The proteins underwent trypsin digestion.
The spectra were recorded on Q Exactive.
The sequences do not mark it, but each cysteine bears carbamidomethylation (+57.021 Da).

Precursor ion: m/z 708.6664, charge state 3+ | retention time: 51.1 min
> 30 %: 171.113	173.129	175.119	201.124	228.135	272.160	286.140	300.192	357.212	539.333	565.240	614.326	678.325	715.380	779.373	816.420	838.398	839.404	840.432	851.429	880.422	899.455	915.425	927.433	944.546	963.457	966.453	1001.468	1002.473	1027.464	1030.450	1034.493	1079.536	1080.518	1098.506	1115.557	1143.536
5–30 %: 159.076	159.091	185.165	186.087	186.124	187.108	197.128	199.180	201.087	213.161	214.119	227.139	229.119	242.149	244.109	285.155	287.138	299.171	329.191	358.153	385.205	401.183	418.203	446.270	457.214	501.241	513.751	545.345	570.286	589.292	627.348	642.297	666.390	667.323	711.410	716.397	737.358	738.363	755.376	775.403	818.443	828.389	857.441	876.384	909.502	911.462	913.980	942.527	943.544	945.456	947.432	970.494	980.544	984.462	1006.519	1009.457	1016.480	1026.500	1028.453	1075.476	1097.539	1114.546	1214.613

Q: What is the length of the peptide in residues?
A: 19 amino acid residues.

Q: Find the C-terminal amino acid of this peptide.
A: R, that is, arginine.

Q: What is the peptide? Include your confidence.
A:
  LGDVGQGWNVAM[+15.9949]TTLM[+15.9949]NER | 99%

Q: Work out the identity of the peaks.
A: 175.119 (y1) | 418.203 (y3) | 565.240 (y4) | 678.325 (y5) | 779.373 (y6) | 880.422 (y7) | 1027.464 (y8) | 171.113 (b2) | 286.140 (b3) | 385.205 (b4) | 570.286 (b6) | 927.433 (b9) | 1026.500 (b10) | 1097.539 (b11) | 287.138 (y2-NH3) | 401.183 (y3-NH3) | 501.241 (y4-CH4SO) | 614.326 (y5-CH4SO) | 816.420 (y7-CH4SO) | 963.457 (y8-CH4SO) | 1034.493 (y9-CH4SO) | 1079.536 (b11-H2O) | 1080.518 (b11-NH3) | 357.212 (a4) | 285.155 (int VGQ) | 358.153 (int GWN) | 159.091 (Imm-W)
Likely interfering peptide: SLVLYTATFQDR (2+), giving 201.124 (b2) | 300.192 (b3) | 737.358 (y6) | 1001.468 (y8) | 1114.546 (y9)